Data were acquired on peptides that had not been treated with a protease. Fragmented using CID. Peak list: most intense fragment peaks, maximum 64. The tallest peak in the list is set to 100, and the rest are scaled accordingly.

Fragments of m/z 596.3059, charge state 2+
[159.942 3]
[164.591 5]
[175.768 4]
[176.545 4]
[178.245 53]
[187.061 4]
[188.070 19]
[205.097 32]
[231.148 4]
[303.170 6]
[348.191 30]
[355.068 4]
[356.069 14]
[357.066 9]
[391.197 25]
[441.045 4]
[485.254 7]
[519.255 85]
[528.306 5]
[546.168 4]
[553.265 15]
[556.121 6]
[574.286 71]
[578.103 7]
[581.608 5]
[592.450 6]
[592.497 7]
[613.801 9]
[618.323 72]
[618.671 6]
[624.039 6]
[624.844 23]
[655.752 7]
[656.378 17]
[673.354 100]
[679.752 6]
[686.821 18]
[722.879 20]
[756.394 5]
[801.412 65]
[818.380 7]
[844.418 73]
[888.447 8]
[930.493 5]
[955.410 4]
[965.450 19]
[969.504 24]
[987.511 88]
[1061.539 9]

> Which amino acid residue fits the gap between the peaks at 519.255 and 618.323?
The difference is 99.068, which corresponds to valine (V), residue mass 99.068.

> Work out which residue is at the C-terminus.
Tryptophan, written W.

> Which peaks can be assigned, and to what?
y1 +W 205.097
y3 +SV 391.197
y5 +GA 519.255
y6 +V 618.323
y8 +PE 844.418
b3 +TVF 348.191
b5 +PE 574.286
b6 +V 673.354
b8 +GA 801.412
b9 +S 888.447
b10 +V 987.511
b10-18 969.504

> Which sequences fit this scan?
TVFPEVGASVW (prob. 99%)

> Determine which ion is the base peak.
The ion b6 gives the peak at m/z 673.354; it corresponds to the first 6 residues (TVFPEV), charge 1+.

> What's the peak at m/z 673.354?
m/z 673.354 = b6; the first 6 residues (TVFPEV), charge 1+.

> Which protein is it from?
Prolyl 4-hydroxylase subunit alpha-1 (P4HA1, P13674), residues 466 to 476.